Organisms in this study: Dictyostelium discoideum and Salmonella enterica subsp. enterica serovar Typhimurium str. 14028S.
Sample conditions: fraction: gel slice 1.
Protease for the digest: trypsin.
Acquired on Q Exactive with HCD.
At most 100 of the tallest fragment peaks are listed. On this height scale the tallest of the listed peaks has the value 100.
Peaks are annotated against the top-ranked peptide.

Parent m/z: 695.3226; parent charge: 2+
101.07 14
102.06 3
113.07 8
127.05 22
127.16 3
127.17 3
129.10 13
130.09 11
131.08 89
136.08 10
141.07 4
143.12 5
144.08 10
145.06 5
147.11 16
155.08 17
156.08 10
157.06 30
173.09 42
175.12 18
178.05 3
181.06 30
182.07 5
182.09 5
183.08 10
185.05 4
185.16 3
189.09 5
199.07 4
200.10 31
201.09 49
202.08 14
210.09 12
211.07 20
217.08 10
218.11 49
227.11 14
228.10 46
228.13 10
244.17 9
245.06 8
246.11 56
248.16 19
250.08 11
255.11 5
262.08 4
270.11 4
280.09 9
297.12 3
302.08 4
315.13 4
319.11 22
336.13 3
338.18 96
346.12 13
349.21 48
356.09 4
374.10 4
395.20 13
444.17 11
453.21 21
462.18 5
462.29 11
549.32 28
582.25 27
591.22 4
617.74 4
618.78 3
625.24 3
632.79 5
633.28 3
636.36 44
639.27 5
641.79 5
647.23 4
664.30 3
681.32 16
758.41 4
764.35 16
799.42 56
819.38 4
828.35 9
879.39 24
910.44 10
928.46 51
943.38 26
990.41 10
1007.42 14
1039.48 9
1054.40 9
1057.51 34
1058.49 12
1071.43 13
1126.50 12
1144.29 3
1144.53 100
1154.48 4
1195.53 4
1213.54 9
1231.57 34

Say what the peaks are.
147.11 → y1
248.16 → y2
349.21 → y3
462.29 → y4
549.32 → y5
636.36 → y6
799.42 → y7
928.46 → y8
1057.51 → y9
1144.53 → y10
1231.57 → y11
246.11 → b2
462.18 → b4
591.22 → b5
129.10 → y1-H2O
130.09 → y1-NH3
228.10 → b2-H2O
315.13 → b3-H2O
444.17 → b4-H2O
131.08 → a1
218.11 → a2
189.09 → internal SE-CO
199.07 → internal SE-H2O
217.08 → internal SE
346.12 → internal SEE
102.06 → immonium E
136.08 → immonium Y

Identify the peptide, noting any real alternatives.
[Carbamidomethyl]-TSSEEYSSITTK - 0.85

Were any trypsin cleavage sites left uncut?
Missed sites: 0.

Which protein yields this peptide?
GPR180/TMEM145 transmembrane domain-containing protein (DDB_G0291340, Q54EU0, Dictyostelium discoideum), residues 403 to 414.

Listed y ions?
y1, y2, y3, y4, y5, y6, y7, y8, y9, y10 and y11.

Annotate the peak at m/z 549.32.
The peak at m/z 549.32 comes from y5, that is, the last 5 residues (SITTK), charge 1+.